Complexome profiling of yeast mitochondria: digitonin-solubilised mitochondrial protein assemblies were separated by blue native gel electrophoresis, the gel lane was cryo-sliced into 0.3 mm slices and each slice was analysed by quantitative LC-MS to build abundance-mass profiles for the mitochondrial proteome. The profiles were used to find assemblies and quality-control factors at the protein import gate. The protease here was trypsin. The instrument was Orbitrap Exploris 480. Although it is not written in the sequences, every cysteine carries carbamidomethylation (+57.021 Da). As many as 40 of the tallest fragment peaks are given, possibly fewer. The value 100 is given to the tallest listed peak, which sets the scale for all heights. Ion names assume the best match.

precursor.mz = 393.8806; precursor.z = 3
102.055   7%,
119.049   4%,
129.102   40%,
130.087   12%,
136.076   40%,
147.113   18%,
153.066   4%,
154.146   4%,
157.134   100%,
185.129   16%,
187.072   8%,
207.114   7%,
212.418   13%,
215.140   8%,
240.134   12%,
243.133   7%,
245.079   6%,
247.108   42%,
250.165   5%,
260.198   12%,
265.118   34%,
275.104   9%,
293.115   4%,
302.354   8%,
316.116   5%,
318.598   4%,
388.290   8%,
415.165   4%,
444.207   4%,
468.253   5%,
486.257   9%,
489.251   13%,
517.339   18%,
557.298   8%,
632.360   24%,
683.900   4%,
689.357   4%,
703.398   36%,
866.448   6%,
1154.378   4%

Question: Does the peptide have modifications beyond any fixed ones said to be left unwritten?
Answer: No, none to report.

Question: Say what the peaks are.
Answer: 147.113 y1, 260.198 y2, 388.290 y3, 517.339 y4, 632.360 y5, 703.398 y6, 866.448 y7, 185.129 b2, 129.102 y1-H2O, 130.087 y1-NH3, 250.165 y4-H2O²⁺, 489.251 y8-H2O²⁺, 157.134 a2, 187.072 int. AD, 215.140 int. IE-CO, 243.133 int. IE, 245.079 int. DE, 265.118 int. EY-CO, 275.104 int. EY-H2O, 293.115 int. EY, 316.116 int. ADE, 444.207 int. ADEK, 486.257 int. DEKL, 102.055 immonium E, 136.076 immonium Y

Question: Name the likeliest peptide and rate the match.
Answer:
1) AIEYADEKLK (99%)

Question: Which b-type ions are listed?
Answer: b2.

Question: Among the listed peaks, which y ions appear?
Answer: y1, y2, y3, y4, y5, y6 and y7.

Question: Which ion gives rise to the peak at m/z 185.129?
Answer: m/z 185.129: b2, the first 2 residues (AI), charge 1+.

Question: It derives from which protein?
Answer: Delta-1-pyrroline-5-carboxylate dehydrogenase, mitochondrial (PUT2, P07275), residues 500 to 509.